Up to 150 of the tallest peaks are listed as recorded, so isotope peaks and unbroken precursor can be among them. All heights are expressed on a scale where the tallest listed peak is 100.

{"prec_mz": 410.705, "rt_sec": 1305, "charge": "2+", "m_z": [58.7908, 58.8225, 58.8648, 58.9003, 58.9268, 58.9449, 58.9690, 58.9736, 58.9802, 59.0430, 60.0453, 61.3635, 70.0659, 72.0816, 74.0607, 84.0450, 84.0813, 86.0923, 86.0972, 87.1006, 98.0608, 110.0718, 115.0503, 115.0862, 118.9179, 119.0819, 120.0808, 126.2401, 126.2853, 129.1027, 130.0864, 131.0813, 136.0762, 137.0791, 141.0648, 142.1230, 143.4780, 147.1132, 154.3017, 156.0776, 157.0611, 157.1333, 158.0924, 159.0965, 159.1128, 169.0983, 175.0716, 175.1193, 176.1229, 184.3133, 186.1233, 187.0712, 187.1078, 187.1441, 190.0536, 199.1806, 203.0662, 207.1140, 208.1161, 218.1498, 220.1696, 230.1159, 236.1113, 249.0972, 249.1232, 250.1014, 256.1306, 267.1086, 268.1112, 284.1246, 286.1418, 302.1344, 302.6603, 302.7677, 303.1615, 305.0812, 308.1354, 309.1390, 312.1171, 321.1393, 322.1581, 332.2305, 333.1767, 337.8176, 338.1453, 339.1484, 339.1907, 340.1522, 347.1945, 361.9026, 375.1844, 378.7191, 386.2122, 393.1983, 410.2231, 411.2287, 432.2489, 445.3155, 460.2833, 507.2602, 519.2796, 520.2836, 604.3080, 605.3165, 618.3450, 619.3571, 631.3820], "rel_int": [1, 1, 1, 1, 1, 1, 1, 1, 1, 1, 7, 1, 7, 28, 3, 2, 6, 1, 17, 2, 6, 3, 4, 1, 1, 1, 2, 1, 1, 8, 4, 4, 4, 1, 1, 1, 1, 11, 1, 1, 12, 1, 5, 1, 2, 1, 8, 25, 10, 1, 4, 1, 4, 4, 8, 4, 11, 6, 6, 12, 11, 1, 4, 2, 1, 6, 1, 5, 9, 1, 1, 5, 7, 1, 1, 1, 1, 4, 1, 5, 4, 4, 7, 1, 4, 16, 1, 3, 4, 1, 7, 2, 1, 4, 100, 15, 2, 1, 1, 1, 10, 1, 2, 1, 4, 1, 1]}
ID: SDVSVDAK
Est. probability: 99%
Modified residues: none
Monoisotopic mass: 819.3974 Da
Explained intensity: 24%
Cleavages seen: 6 of 7
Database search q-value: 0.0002
Source protein: LD35843p (Dmel\CG8187, Q7K1W5)
Residues: 126-133
Precursor neutral mass: 819.395 Da
Residues the ladder does not order: S1-D2
Fragment ions: 60.0453: a1, 72.0816: V immonium, 84.0813: K-NH3 immonium, 129.1027: y1-H2O, 130.0864: y1-NH3, 147.1132: y1, 175.0716: a2, 203.0662: b2, 218.1498: y2, 284.1246: b3-H2O, 286.1418: internal-VDA, 302.1344: b3, 333.1767: y3, 432.2489: y4, 519.2796: y5, 520.2836: y5 M+1, 618.3450: y6

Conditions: Biological source: Drosophila melanogaster. Sample conditions: material: flight muscle. Enzyme: trypsin. Acquired on Q Exactive HF with HCD.